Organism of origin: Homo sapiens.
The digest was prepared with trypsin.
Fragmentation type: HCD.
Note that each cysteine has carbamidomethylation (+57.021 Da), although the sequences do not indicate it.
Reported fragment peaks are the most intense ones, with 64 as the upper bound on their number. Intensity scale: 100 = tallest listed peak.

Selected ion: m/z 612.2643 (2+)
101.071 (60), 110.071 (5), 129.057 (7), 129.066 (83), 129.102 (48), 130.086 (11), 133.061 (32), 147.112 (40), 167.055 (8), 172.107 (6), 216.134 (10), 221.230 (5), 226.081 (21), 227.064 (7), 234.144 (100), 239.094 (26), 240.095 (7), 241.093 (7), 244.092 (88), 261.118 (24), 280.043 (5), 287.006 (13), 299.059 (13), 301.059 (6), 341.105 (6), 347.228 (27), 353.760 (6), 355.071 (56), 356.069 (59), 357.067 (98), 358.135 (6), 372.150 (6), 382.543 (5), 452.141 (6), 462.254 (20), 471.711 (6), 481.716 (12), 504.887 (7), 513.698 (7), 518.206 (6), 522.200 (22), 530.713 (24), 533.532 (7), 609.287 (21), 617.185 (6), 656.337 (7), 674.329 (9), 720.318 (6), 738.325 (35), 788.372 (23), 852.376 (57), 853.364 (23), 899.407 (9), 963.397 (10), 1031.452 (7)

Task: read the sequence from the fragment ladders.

For the precursor at m/z 612.2643 in charge state 2+, the neutral mass is 1222.514 Da.

y ions, from the C-terminus, starting at water plus a proton (19.018):
y1 147.112: +128.094 = K
y2 234.144: +87.032 = S
y3 347.228: +113.084 = L/I
y4 462.254: +115.026 = D
y5 609.287: +147.033 = M(+15.99)
y6 738.325: +129.038 = E
y7 852.376: +114.051 = N
From the final y ion to the full peptide (MH+): 371.15 = a gap, left open

b series, N-terminal residue first, counted from a proton (1.007):
b? 129.066: +128.059 = perhaps Q, or A + G (order unknown)
b? 244.092: +115.026 = D
b? 372.150: +128.058 = Q

Combined: (128.059 Da)DQNEM(ox)DLSK. These steps give only the mass of each gap. L stands for leucine or isoleucine, which have the same mass.

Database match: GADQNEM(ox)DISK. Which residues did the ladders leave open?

128.059 Da is GA, whose residues add up to 128.059.
Whole peptide: calculated 1222.514 Da, measured 1222.514.

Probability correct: 0.99
Annotation:
101.071  a2
129.066  b2
129.102  y1-H2O
130.086  y1-NH3
147.112  y1
216.134  y2-H2O
226.081  b3-H2O
234.144  y2
244.092  b3
347.228  y3
358.135  DQN internal
372.150  b4
462.254  y4
481.716  y8-H2O 2+
609.287  y5
674.329  y6-CH4SO
720.318  y6-H2O
738.325  y6
788.372  y7-CH4SO
852.376  y7
963.397  y8-NH3